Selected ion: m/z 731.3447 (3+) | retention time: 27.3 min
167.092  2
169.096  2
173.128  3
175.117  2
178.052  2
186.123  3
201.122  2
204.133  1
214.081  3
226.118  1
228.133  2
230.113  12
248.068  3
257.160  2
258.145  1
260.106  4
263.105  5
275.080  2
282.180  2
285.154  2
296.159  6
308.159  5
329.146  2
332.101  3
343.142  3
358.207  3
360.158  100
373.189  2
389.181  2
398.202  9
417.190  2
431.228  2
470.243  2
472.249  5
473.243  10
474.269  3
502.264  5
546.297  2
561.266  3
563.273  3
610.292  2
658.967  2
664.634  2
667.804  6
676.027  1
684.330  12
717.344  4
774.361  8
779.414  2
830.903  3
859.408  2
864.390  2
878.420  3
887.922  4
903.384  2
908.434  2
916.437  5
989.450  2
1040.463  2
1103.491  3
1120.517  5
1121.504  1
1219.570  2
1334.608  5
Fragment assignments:
| m/z | ion |
|---|---|
| 204.133 | y2 |
| 358.207 | y4 |
| 472.249 | y6 |
| 684.330 | y8 |
| 878.420 | y9 |
| 1120.517 | y11 |
| 1219.570 | y12 |
| 610.292 | y12^2 |
| 1334.608 | y13 |
| 667.804 | y13^2 |
| 717.344 | y14^2 |
| 774.361 | y15^2 |
| 830.903 | y16^2 |
| 859.408 | y17^2 |
| 887.922 | y18^2 |
| 916.437 | y19^2 |
| 664.634 | y20^3 |
| 201.122 | b2 |
| 186.123 | y2-18 |
| 398.202 | y5-17 |
| 989.450 | y10-17 |
| 1103.491 | y11-17 |
| 343.142 | b3-18 |
| 173.128 | a2 |
| 228.133 | GGI internal |
| 275.080 | C(+57.02)GG internal |
| 285.154 | GIN internal |
| 329.146 | NVD internal |
| 332.101 | C(+57.02)GGG internal |
Leading candidate: ISC(+57.02)GGGINVDVNQH(+57.02)PDGGPGGK 90%
Precursor mass error: +2.1 ppm | Bond coverage: 15 of 21 | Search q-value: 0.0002 | Source protein: Zinc finger protein 503 (ZNF503, Q96F45) | Location: 284-305 | Protein's organism: Homo sapiens | Order not shown by the fragments: I1-S2, N12-Q13, P15-D16, P19-G20, G21-K22

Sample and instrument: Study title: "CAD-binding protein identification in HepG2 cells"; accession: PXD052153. Sample source (organism): Homo sapiens. Sample conditions: strain: HepG2; material: cell lysate; genotype: stable expression of FLAG-tagged CAD; treatment: pull-down with bait FLAG-CAD; extract: anti-FLAG M2 affinity purification, on-bead tryptic digest. Digestion of the proteins employed trypsin. Fragmentation by HCD; spectra measured on Q Exactive.